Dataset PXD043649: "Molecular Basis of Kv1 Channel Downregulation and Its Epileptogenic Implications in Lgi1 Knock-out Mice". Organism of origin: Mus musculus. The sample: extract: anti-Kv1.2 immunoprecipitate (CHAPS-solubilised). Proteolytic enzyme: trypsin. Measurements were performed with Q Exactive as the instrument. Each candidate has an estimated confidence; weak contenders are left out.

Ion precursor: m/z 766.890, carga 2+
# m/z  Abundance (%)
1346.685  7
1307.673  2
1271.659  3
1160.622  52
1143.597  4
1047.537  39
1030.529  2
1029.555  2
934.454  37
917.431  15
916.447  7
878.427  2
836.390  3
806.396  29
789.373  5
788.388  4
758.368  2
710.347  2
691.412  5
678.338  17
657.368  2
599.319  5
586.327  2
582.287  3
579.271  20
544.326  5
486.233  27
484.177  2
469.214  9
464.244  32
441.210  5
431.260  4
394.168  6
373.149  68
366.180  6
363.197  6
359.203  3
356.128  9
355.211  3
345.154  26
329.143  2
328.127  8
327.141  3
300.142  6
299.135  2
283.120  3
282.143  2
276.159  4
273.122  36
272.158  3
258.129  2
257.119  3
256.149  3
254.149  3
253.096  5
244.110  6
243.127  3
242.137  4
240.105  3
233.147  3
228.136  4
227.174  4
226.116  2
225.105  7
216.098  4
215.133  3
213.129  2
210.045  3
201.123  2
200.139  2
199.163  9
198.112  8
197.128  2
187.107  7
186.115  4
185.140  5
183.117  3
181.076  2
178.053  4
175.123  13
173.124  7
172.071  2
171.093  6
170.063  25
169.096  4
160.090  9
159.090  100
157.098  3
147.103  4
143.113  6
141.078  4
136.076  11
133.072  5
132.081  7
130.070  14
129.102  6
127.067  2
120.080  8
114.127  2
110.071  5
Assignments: 363.197 -> y3 +STR | 464.244 -> y4 +T | 579.271 -> y5 +D | 678.338 -> y6 +V | 806.396 -> y7 +Q | 934.454 -> y8 +Q | 1047.537 -> y9 +L | 1160.622 -> y10 +L | 1346.685 -> y11 +E[Carbamidomethyl] | 373.149 -> b2 +WE[Carbamidomethyl] | 486.233 -> b3 +L | 599.319 -> b4 +L | 788.388 -> y7-H2O | 789.373 -> y7-NH3 | 916.447 -> y8-H2O | 917.431 -> y8-NH3 | 1143.597 -> y10-NH3 | 710.347 -> b5-NH3 | 345.154 -> a2 | 758.368 -> p-NH3^2 | 227.174 -> int(LL) | 159.090 -> Imm-W
Possible peptides:
1. WE[Carbamidomethyl]LLQQVDTSTR	0.80
2. [Carbamidomethyl]-WELLQQVDTSTR	0.10
Too few site-determining ions to place the modification firmly.
Precursor neutral mass: 1531.765 Da